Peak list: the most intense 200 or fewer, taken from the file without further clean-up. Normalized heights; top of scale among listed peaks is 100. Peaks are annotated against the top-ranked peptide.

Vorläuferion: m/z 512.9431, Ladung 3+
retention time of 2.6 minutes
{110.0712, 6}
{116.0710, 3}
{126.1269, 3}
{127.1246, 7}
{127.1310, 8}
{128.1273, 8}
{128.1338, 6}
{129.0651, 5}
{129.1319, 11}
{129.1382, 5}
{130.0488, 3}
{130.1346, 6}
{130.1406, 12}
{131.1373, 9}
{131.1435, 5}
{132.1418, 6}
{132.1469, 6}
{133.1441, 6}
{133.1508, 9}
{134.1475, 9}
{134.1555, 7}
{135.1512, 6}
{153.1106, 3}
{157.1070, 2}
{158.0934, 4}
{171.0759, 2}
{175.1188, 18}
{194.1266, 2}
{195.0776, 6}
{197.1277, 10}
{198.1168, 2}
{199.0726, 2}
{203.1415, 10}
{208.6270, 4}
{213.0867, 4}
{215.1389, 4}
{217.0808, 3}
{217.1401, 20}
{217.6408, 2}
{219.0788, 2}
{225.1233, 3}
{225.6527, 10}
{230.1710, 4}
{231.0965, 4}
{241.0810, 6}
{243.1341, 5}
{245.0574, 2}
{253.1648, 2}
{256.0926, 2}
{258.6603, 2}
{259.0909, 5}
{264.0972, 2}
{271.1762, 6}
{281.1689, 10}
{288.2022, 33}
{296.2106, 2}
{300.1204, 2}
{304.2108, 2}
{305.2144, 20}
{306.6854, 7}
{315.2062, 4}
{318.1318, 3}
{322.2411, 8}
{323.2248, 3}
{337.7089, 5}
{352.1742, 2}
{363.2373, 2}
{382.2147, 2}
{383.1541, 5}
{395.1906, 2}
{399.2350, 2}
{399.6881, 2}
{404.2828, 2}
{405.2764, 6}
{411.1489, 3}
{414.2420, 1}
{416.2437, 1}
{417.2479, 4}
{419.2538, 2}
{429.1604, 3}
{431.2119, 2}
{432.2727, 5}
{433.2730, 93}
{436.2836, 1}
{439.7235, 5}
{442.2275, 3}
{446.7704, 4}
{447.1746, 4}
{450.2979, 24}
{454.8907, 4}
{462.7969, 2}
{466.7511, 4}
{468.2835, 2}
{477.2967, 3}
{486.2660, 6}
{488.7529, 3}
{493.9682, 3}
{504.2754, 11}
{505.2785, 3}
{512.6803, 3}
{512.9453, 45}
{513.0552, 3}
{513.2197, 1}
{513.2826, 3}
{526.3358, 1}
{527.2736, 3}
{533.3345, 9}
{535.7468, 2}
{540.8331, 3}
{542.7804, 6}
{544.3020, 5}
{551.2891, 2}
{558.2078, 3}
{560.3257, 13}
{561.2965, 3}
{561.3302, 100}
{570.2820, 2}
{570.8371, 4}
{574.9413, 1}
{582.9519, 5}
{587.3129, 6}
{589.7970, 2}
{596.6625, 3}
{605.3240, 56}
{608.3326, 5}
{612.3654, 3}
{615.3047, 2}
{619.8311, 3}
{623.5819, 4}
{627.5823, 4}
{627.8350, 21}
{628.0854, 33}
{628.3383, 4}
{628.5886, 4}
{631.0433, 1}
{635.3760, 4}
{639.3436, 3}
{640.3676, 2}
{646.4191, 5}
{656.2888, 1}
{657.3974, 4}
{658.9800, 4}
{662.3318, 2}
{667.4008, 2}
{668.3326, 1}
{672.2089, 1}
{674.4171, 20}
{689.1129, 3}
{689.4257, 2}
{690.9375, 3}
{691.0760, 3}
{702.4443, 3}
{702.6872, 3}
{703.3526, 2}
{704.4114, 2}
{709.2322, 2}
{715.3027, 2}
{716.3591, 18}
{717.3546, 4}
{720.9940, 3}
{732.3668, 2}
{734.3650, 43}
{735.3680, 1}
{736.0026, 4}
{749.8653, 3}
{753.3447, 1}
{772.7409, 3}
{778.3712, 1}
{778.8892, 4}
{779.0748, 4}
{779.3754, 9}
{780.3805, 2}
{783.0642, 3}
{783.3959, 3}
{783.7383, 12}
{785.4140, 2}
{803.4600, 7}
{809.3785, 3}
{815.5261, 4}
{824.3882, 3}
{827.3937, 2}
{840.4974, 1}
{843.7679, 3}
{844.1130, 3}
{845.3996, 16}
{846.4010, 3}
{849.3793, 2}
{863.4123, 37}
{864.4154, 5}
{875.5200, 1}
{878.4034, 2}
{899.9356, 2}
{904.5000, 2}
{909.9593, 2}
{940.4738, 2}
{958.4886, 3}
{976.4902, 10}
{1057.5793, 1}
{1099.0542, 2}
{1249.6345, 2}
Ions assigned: 175.12 is y(1) +R; 288.20 is y(2) +I; 417.25 is y(3) +E; 504.28 is y(4) +S; 605.32 is y(5) +T; 734.37 is y(6) +E; 863.41 is y(7) +E; 976.49 is y(8) +L; 488.75 is y(8)(2+); 433.27 is b(1) +[+304.2071]-Q; 561.33 is b(2) +Q; 674.42 is b(3) +L; 803.46 is b(4) +E; 1249.63 is b(8); 157.11 is y(1)-H2O; 158.09 is y(1)-NH3; 271.18 is y(2)-NH3; 399.24 is y(3)-H2O; 486.27 is y(4)-H2O; 587.31 is y(5)-H2O; 716.36 is y(6)-H2O; 845.40 is y(7)-H2O; 958.49 is y(8)-H2O; 544.30 is b(2)-NH3; 657.40 is b(3)-NH3; 405.28 is a(1); 533.33 is a(2); 646.42 is a(3); 512.95 is parent(3+); 199.07 is SE-H2O internal; 213.09 is ET-H2O internal; 215.14 is LE-CO internal; 217.08 is SE internal; 225.12 is LE-H2O internal; 231.10 is ET internal; 241.08 is EE-H2O internal; 243.13 is LE internal; 259.09 is EE internal; 300.12 is ETS-H2O internal; 318.13 is ETS internal; 431.21 is TSEI internal; 447.17 is EETS internal; 305.21 is cleaved tag; 126.13 is reporter ion; 127.12 is reporter ion; 127.13 is reporter ion; 128.13 is reporter ion; 128.13 is reporter ion; 129.13 is reporter ion; 129.14 is reporter ion; 130.13 is reporter ion; 130.14 is reporter ion; 131.14 is reporter ion; 131.14 is reporter ion; 132.14 is reporter ion; 132.15 is reporter ion; 133.14 is reporter ion; 133.15 is reporter ion; 134.15 is reporter ion; 134.16 is reporter ion; 135.15 is reporter ion; 505.28 is y(4)+i; 513.28 is parent(3+)+i; 735.37 is y(6)+i; 846.40 is y(7)-H2O+i; 864.42 is y(7)+i
Suggested sequence: [+304.2071]-QQLEETSEIR
Est. probability: 99%
Other contenders: none in contention
Mods: a TMTpro tag on the N-terminus; Bonds covered: 9 of 9; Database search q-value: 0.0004; From protein: Microtubule-actin cross-linking factor 1, isoforms 1/2/3/4/5 (MACF1, Q9UPN3); Organism: Homo sapiens; Precursor neutral mass: 1535.807 Da

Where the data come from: The biological source of the sample is Homo sapiens. Sample details: run type: fraction series; material: spinal cord tissue; extract: high-pH reversed-phase peptide fraction; fraction: 28. Proteins were proteolysed with trypsin. The instrument was Orbitrap Astral, and the fragmentation method was HCD.